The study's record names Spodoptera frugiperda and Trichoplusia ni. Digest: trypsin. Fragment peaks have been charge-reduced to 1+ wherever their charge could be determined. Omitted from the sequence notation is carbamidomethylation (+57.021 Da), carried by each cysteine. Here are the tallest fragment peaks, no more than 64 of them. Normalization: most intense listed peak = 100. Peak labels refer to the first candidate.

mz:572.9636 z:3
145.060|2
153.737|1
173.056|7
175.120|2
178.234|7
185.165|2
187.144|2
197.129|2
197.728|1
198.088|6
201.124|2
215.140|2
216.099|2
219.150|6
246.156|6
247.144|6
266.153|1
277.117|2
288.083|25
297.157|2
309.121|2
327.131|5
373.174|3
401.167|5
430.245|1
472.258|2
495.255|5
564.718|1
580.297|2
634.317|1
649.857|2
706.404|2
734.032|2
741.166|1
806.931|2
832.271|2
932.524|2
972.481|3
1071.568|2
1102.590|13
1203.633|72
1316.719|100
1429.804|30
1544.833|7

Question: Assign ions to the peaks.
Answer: y1 +R at 175.120, y2 +A at 246.156, y4^2 +RE at 266.153, y8^2 at 495.255, y9 +L at 1102.590, y10 +T at 1203.633, y11 +L at 1316.719, y12 +I at 1429.804, y13 +D at 1544.833, b2 +DG at 173.056, b3 +D at 288.083, b4 +I at 401.167, y8-NH3 at 972.481, y11-H2O^2 at 649.857, y12-H2O^2 at 706.404, a2 at 145.060, a4 at 373.174, LT-CO internal at 187.144, LT-H2O internal at 197.129, LT internal at 215.140

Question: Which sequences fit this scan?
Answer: DGDILTLLESEREAR
Match probability: 99%

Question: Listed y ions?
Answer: y1, y2, y4, y8, y9, y10, y11, y12 and y13.

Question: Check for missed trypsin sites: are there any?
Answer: Cleavage did not occur after R12; the total is 1.